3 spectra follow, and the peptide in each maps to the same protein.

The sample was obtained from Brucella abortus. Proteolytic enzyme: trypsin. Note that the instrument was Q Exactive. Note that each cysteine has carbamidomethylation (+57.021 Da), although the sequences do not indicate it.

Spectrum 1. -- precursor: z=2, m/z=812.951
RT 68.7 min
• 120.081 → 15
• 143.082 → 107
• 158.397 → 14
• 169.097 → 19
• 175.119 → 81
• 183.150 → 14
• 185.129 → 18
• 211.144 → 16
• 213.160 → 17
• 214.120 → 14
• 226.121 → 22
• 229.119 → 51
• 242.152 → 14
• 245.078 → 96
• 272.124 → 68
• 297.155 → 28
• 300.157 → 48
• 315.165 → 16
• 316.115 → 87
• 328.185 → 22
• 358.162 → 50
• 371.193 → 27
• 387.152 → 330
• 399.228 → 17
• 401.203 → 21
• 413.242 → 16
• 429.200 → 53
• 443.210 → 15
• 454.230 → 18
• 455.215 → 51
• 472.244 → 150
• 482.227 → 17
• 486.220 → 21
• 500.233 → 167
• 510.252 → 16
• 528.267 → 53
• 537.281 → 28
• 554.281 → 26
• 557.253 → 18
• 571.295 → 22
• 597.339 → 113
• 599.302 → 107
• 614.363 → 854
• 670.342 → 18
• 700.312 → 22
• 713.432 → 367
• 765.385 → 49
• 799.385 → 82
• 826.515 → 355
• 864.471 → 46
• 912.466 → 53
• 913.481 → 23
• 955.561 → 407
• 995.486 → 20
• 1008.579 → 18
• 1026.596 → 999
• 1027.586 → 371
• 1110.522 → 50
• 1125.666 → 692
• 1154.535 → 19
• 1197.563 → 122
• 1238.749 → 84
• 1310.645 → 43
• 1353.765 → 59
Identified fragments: 175.119 = y1 +R; 614.363 = y5; 713.432 = y6 +V; 826.515 = y7 +L; 955.561 = y8 +E; 1026.596 = y9 +A; 1125.666 = y10 +V; 1238.749 = y11 +I; 1353.765 = y12 +D; 143.082 = b2 +AA; 272.124 = b3 +E; 387.152 = b4 +D; 500.233 = b5 +I; 599.302 = b6 +V; 670.342 = b7 +A; 799.385 = b8 +E; 912.466 = b9 +L; 597.339 = y5-17; 1008.579 = y9-18; 482.227 = b5-18; 472.244 = a5; 213.160 = int IV; 226.121 = int PQ; 229.119 = int DI; 245.078 = int ED; 300.157 = int VAE; 316.115 = int AED; 328.185 = int DIV; 358.162 = int EDI; 413.242 = int IVAE; 429.200 = int AEDI
Leading candidate: AAEDIVAELVPQTIR
Assignment confidence: very strong, 99%

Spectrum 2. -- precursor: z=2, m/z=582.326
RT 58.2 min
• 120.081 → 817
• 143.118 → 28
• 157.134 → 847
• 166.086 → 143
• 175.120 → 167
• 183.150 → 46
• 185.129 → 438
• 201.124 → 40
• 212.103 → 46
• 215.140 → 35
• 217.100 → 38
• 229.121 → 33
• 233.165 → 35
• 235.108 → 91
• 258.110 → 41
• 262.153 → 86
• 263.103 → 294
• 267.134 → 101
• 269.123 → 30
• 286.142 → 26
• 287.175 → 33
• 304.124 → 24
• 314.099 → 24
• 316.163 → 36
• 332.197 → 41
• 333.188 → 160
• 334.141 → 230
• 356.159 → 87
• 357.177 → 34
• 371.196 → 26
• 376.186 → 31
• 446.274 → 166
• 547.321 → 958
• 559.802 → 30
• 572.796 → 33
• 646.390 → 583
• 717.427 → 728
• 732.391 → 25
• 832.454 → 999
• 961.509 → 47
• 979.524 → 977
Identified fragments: 175.120 = y1 +R; 262.153 = y2 +S; 333.188 = y3 +A; 446.274 = y4 +L; 547.321 = y5 +T; 646.390 = y6 +V; 717.427 = y7 +A; 832.454 = y8 +D; 979.524 = y9 +F; 185.129 = b2 +AL; 332.197 = b3 +F; 316.163 = y3-17; 961.509 = y9-18; 157.134 = a2; 201.124 = int VT; 215.140 = int TL; 235.108 = int FD-28; 263.103 = int FD; 286.142 = int DAV; 334.141 = int FDA; 376.186 = int LFD; 120.081 = F immonium
Leading candidate: ALFDAVTLASR
Assignment confidence: very strong, 99%

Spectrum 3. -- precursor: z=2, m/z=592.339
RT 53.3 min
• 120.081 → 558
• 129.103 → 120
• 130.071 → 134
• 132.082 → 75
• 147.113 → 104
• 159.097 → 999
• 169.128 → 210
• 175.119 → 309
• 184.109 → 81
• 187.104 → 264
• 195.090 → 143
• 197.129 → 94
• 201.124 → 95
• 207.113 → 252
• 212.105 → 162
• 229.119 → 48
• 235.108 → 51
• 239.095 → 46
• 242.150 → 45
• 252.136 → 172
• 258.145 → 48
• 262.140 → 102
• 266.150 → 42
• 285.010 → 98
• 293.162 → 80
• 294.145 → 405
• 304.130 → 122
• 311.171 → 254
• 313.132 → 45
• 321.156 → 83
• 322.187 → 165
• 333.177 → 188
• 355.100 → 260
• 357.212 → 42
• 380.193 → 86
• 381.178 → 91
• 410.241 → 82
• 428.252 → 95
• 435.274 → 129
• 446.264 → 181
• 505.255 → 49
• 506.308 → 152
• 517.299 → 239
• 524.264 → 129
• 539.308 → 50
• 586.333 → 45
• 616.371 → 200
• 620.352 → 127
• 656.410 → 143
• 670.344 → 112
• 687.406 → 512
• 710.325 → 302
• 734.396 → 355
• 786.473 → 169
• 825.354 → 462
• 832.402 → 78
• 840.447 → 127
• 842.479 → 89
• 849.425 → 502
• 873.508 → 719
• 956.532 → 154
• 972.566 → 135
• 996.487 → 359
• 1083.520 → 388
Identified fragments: 147.113 = y1 +K; 262.140 = y2 +D; 333.177 = y3 +A; 446.264 = y4 +L; 517.299 = y5 +A; 616.371 = y6 +V; 687.406 = y7 +A; 786.473 = y8 +V; 873.508 = y9 +S; 972.566 = y10 +V; 212.105 = b2 +NP; 311.171 = b3 +V; 129.103 = y1-18; 428.252 = y4-18; 293.162 = b3-18; 294.145 = b3-17; 380.193 = b4-18; 381.178 = b4-17; 184.109 = a2; 242.150 = int AVA; 258.145 = int SVA; 357.212 = int VSVA
Leading candidate: NPVSVAVALADK
Assignment confidence: very strong, 99%
Likely co-fragmented peptide: VSFDNNALFR [z=2] - 175.119 = y1; 322.187 = y2; 435.274 = y3; 506.308 = y4; 620.352 = y5; 734.396 = y6; 849.425 = y7; 996.487 = y8; 1083.520 = y9

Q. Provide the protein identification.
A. Glycine--tRNA ligase beta subunit (glyS, Q57EW1).

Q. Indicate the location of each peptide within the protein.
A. AAEDIVAELVPQTIR (119-133), NPVSVAVALADK (487-498), ALFDAVTLASR (700-710).

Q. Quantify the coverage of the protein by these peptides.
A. Covered: 38 of 777 residues = 5%.